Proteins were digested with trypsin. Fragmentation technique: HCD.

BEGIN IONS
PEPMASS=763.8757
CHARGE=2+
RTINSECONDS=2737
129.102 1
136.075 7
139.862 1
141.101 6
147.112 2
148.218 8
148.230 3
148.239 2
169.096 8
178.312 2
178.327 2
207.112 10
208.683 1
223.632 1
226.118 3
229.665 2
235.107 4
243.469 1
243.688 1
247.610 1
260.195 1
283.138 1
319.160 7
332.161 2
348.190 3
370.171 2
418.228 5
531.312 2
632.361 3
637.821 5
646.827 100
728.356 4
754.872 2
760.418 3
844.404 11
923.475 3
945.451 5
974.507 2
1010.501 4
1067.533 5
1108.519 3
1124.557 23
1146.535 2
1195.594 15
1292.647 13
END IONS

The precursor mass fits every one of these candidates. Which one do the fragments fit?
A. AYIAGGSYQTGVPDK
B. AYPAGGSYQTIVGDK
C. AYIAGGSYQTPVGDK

Result: B, AYPAGGSYQTIVGDK. Tally of matched b and y ions: 7 for A, 15 for B and 9 for C.

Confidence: high, 99%
Explained peaks:
646.827,y13 2+
1124.557,y11
1195.594,y12
1292.647,y13
207.112,a2
169.096,int PA
319.160,y3
136.075,imm. Y
141.101,int PA-CO
637.821,y13-H2O 2+
1067.533,y10
418.228,y4
728.356,y14 2+
235.107,b2
760.418,y7
632.361,y6
923.475,y8
226.118,int PAG
147.112,y1
332.161,b3
370.171,int PAGGS
754.872,prec-H2O 2+
531.312,y5
283.138,int PAGG
129.102,y1-H2O